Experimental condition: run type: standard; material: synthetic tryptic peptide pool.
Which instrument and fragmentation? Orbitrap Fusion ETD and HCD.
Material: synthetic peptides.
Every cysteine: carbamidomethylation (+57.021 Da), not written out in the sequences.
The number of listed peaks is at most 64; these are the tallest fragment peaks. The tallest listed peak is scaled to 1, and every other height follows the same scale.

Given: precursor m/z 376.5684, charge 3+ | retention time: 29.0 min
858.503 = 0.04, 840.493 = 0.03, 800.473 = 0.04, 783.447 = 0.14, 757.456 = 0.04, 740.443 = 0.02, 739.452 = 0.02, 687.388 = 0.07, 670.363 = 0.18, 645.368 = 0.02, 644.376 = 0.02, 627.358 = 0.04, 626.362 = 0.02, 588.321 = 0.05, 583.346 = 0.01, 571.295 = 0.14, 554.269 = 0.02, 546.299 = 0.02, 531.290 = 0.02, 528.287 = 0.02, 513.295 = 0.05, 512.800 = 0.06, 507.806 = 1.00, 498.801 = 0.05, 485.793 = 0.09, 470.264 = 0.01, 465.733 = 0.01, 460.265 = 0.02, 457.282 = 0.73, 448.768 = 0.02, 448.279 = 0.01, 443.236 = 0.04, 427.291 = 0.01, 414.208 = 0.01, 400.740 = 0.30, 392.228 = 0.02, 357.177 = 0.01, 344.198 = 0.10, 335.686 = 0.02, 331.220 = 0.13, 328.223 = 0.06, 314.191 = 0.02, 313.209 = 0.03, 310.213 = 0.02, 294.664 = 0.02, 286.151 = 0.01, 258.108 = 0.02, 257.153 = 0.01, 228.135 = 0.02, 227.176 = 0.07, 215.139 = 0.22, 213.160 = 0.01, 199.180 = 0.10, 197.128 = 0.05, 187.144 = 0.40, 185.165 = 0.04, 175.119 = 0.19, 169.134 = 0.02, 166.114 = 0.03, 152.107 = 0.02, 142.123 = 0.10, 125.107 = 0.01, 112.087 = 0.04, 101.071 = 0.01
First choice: ITLLVQERR - secure
PTMs: none; Elemental formula: C49H90N16O14; Precursor error: +1.0 ppm; Intensity explained: 86%; Backbone bonds with an ion: 8 of 8; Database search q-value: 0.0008; Precursor neutral mass: 1126.683 Da; Residues whose order the peaks leave open: none
Peak assignments: 101.071 -> immonium Q; 112.087 -> immonium R-NH3; 166.114 -> y2++; 175.119 -> y1; 185.165 -> LV-CO internal; 187.144 -> a2; 197.128 -> b2-H2O; 199.180 -> LL-CO internal; 213.160 -> LV internal; 215.139 -> b2; 227.176 -> LL internal; 228.135 -> VQ internal; 258.108 -> QE internal; 286.151 -> y4-NH3++; 294.664 -> y4++; 310.213 -> b3-H2O; 313.209 -> y2-H2O; 314.191 -> y2-NH3; 328.223 -> b3; 331.220 -> y2; 335.686 -> y5-NH3++; 344.198 -> y5++; 357.177 -> VQE internal; 392.228 -> y6-NH3++; 400.740 -> y6++; 414.208 -> QER internal; 427.291 -> TLLV internal; 443.236 -> y3-NH3; 448.279 -> y7-H2O++; 448.768 -> y7-NH3++; 457.282 -> y7++; 460.265 -> y3; 470.264 -> LVQE internal; 498.801 -> y8-H2O++; 507.806 -> y8++; 571.295 -> y4-NH3; 588.321 -> y4; 670.363 -> y5-NH3; 687.388 -> y5; 783.447 -> y6-NH3; 800.473 -> y6